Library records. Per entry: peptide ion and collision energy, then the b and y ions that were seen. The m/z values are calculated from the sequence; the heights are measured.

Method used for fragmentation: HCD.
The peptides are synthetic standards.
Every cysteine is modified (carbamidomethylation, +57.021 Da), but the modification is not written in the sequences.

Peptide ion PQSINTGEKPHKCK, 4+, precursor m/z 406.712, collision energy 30
147.113  14% y1+
226.119  53% b2+
307.143  48% y2+
313.151  61% b3+
335.179  21% y5++
362.190  15% y9+++
399.226  21% y6++
426.235  43% b4+
435.238  28% y3+
463.747  18% y7++
492.258  100% y8++
540.278  32% b5+
542.782  62% y9++
572.297  12% y4+
599.803  33% y10++
669.350  80% y5+
797.445  13% y6+

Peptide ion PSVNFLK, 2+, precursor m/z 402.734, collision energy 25
147.113  27% y1+
185.092  20% b2+
260.197  7% y2+
261.158  1% y4++
284.160  3% b3+
310.692  1% y5++
354.208  1% y6++
398.203  10% b4+
407.265  6% y3+
521.308  13% y4+
545.272  17% b5+
620.377  35% y5+
658.356  4% b6+
707.409  100% y6+

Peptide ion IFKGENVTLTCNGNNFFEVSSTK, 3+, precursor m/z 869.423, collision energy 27
147.113  11% y1+
248.160  9% y2+
261.160  14% b2+
335.193  25% y3+
389.255  8% b3+
422.225  96% y4+
445.243  11% b8++
521.293  37% y5+
552.308  16% b10++
575.319  10% b5+
632.324  15% b11++
650.336  48% y6+
689.345  12% b12++
689.362  12% b6+
717.856  10% b13++
752.330  18% y13++
774.877  8% b14++
788.430  51% b7+
797.404  100% y7+
802.854  25% y14++
831.899  9% b15++
859.396  8% y15++
889.478  38% b8+
905.433  13% b16++
909.920  11% y16++
944.472  61% y8+
1002.562  46% b9+
1058.515  47% y9+
1103.609  20% b10+
1172.558  19% y10+
1173.555  25% y21++
1229.580  48% y11+
1230.579  30% b22++
1343.623  53% y12+
1377.683  10% b12+
1503.653  20% y13+

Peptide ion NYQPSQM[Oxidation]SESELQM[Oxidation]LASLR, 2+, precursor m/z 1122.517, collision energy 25
175.119  4% y1+
278.114  5% b2+
288.203  2% y2+
375.235  9% y3+
406.172  14% b3+
446.272  7% y4+
559.356  3% y5+
706.392  5% y6+
718.315  1% b6+
834.450  5% y7+
865.351  1% b7+
919.935  100% y16++
947.534  6% y8+
983.964  17% y17++
1065.496  3% y18++
1076.577  3% y9+
1081.426  1% b9+
1163.609  5% y10+
1292.651  2% y11+
1379.683  7% y12+
1410.584  1% b12+
1526.719  5% y13+
1654.777  1% y14+
1838.862  18% y16+
1869.799  1% b16+